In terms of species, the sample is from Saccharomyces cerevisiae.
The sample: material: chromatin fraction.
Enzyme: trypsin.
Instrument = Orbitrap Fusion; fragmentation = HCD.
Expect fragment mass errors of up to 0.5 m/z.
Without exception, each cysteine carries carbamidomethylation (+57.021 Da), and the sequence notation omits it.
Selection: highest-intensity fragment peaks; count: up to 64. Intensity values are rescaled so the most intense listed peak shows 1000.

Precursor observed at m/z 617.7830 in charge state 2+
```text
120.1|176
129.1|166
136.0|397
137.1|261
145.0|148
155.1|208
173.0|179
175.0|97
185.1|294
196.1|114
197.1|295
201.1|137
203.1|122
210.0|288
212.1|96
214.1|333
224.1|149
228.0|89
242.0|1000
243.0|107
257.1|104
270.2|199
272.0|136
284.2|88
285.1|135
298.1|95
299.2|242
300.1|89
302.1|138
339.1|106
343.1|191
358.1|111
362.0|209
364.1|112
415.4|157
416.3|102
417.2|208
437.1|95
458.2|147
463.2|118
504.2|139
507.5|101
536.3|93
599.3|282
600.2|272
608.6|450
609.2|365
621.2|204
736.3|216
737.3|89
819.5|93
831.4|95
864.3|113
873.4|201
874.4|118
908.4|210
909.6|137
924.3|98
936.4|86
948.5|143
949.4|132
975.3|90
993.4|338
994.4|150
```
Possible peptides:
1) QIEQDYDSAR[+10.0083] (99%)
Calculated monoisotopic mass: 1233.5501 Da; Error: +1.1 ppm; Backbone bonds with an ion: 6 of 9; Order not shown by the fragments: Q1-I2, D7-A9
Interpreted peaks:
185.1 → y1
458.2 → y4
621.2 → y5
736.3 → y6
864.3 → y7
993.4 → y8
242.0 → b2
224.1 → b2-H2O
214.1 → a2
343.1 → y3 or a3
608.6 → precursor-H2O(2+)
136.0 → imm. Y
737.3 → y6 isotope
994.4 → y8 isotope